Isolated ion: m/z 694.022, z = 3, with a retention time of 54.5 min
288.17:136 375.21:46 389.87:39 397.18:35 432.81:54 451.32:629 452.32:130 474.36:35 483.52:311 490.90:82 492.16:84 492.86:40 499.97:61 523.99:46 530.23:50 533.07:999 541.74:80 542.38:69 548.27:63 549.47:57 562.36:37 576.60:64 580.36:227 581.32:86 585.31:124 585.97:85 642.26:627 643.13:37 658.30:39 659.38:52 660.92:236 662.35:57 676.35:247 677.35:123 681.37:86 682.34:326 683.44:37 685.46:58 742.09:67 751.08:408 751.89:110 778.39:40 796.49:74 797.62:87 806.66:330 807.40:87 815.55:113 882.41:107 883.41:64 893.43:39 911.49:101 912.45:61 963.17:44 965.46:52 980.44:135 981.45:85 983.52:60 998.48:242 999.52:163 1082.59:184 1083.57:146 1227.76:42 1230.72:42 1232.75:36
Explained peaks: 451.32 is y(1); 580.36 is y(2); 681.37 is y(3); 796.49 is y(4); 911.49 is y(5); 998.48 is y(6); 882.41 is b(7); 983.52 is b(8); 492.16 is b(8)²⁺; 1082.59 is b(9); 541.74 is b(9)²⁺; 585.31 is b(10)²⁺; 751.08 is b(13)²⁺; 815.55 is b(14)²⁺; 562.36 is y(2)-H2O; 778.39 is y(4)-H2O; 893.43 is y(5)-H2O; 980.44 is y(6)-H2O; 432.81 is b(7)-H2O²⁺; 965.46 is b(8)-H2O; 483.52 is b(8)-H2O²⁺; 533.07 is b(9)-H2O²⁺; 806.66 is b(14)-H2O²⁺; 452.32 is y(1) isotope; 581.32 is y(2) isotope; 883.41 is b(7) isotope; 912.45 is y(5) isotope; 999.52 is y(6) isotope; 1083.57 is b(9) isotope
Best candidate: [TMTpro]-GTSSSSATVSDDTEK[TMTpro]
Estimated confidence: very high, 99%
Mods: a TMTpro tag on the N-terminus and a TMTpro tag on K15; Monoisotopic mass: 2079.0465 Da; Matched intensity: 61%; Bonds covered: 8 of 14; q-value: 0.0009; From protein: Zinc finger homeobox protein 4 (ZFHX4, Q86UP3); Residues: 521-535; Organism: Homo sapiens; Neutral mass: 2079.044 Da; Residues whose order the peaks leave open: G1-A7

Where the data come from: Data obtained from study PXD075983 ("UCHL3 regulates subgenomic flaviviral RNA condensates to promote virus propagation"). Sampled organism(s): Homo sapiens. Proteins were subjected to digestion with trypsin. Precursors were fragmented using CID; instrument: Q Exactive HF. The fragment scans are low resolution (about ±0.5 m/z).